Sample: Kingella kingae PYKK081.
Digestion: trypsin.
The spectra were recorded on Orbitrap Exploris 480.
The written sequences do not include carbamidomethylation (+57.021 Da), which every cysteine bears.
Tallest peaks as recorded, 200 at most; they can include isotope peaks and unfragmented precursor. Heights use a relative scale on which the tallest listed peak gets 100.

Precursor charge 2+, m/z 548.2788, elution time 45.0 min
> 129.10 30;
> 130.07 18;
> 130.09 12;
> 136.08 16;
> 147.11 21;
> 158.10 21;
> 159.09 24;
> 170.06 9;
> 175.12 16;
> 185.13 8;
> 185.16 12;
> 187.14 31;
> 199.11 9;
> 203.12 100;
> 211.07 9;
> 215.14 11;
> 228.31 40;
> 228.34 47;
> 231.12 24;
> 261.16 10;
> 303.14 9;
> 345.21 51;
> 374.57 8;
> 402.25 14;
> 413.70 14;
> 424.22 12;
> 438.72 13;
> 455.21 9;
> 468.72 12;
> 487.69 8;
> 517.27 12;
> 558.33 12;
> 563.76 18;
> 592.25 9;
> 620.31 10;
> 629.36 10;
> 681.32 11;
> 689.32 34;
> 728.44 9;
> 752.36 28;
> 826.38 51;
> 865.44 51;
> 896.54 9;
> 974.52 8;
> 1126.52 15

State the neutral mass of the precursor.
Taking the proton mass 1.00728 off the m/z and then multiplying by 2 gives 1094.543 Da.

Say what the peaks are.
129.10: y1-H2O
130.09: y1-NH3
136.08: immonium Y
147.11: y1
203.12: a2
231.12: b2
261.16: y2
424.22: y3
681.32: y5
752.36: y6
865.44: y7

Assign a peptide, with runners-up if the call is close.
  MVLAEQYNK: high